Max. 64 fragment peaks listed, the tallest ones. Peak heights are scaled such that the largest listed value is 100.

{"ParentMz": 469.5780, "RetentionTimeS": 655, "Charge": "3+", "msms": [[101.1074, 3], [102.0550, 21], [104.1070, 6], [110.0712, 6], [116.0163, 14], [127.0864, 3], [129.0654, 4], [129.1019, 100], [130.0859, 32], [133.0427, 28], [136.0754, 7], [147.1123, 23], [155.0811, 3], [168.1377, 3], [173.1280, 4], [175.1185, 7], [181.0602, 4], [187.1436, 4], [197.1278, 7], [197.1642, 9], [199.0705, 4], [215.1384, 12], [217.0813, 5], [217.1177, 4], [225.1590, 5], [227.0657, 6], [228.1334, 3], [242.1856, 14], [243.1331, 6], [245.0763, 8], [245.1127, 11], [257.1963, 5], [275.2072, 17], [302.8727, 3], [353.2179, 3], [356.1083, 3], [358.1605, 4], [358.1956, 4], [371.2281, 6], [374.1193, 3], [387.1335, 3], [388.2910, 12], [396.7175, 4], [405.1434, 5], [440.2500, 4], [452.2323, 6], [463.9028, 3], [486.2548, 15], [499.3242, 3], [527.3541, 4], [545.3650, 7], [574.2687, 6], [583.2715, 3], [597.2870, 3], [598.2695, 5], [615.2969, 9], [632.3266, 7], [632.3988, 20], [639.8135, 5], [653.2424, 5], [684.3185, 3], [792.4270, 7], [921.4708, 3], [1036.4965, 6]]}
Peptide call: KLEDEC(cam)TE(me)LKK (prob. 0.80)
Interpreted peaks: 101.11 [a1], 102.06 [imm E], 129.10 [y1-H2O], 130.09 [y1-NH3], 133.04 [imm C(cam)], 147.11 [y1], 225.16 [b2-NH3], 242.19 [b2], 257.20 [y2-H2O], 275.21 [y2], 353.22 [b3-H2O], 356.11 [int EDE-H2O], 358.16 [int LED], 358.20 [int TE(me)L], 371.23 [b3], 374.12 [int EDE], 387.13 [int C(cam)TE(me)-H2O], 388.29 [y3], 396.72 [y6^2], 405.14 [int C(cam)TE(me)], 452.23 [y7-H2O^2], 463.90 [parent-NH3^3], 486.25 [b4], 574.27 [y9-H2O^2], 583.27 [y9^2], 597.29 [b5-H2O], 598.27 [b5-NH3], 615.30 [b5], 632.40 [y5], 639.81 [y10^2], 792.43 [y6], 921.47 [y7], 1036.50 [y8]

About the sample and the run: The sample was taken from Mus musculus. The sample: treatment: anti-MCCA antibody pull-down. Enzyme used for proteolysis: trypsin. For these measurements the instrument was Q Exactive and fragmentation was done by HCD.